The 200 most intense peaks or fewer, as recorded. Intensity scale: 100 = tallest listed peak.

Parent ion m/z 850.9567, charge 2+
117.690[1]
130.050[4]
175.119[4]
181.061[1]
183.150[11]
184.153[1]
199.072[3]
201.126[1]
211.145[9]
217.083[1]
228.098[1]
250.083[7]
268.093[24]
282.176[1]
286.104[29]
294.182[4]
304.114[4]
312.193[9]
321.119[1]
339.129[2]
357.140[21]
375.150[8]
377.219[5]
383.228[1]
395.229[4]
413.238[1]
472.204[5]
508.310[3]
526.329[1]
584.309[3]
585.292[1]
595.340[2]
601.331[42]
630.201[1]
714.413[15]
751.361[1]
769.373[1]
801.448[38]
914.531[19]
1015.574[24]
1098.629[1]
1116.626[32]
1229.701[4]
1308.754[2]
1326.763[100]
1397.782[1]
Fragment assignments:
- y1 +R, 175.119
- y5, 601.331
- y6 +L, 714.413
- y7 +S, 801.448
- y8 +L, 914.531
- y9 +T, 1015.574
- y10 +T, 1116.626
- y11 +L, 1229.701
- y12 +P, 1326.763
- b1 +(ac)-S, 130.050
- b2 +S, 217.083
- b3 +S, 304.114
- b4 +A, 375.150
- b5 +P, 472.204
- b6 +L, 585.292
- y5-NH3, 584.309
- y12-H2O, 1308.754
- b2-H2O, 199.072
- b3-H2O, 286.104
- b4-H2O, 357.140
- b8-H2O, 769.373
- int PL-CO, 183.150
- int LS, 201.126
- int PL, 211.145
- int PLT-H2O, 294.182
- int PLT, 312.193
- int APLT, 383.228
- int PLTT, 413.238
- int PL-CO isotope, 184.153
Possible sequences:
  (ac)-SSSAPLTTLSLPSLER | high
Mods: acetylation on the N-terminus
Chemical formula: C73H125N19O27
Precursor error: -0.2 ppm
Matched intensity: 87%
Bond coverage: 12 of 15
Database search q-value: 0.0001
Neutral mass: 1699.899 Da

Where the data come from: Derived from Verticillium dahliae JR2. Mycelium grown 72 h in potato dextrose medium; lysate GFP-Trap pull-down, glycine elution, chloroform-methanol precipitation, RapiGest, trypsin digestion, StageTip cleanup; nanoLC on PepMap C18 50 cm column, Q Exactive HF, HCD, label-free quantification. Sample details: strain: JR2; material: mycelium; medium: potato dextrose medium; time: 72 h growth; extract: GFP-Trap affinity pull-down. Proteolysis: trypsin. Which instrument? Q Exactive HF. Note that fragments of known charge are reported as if singly charged.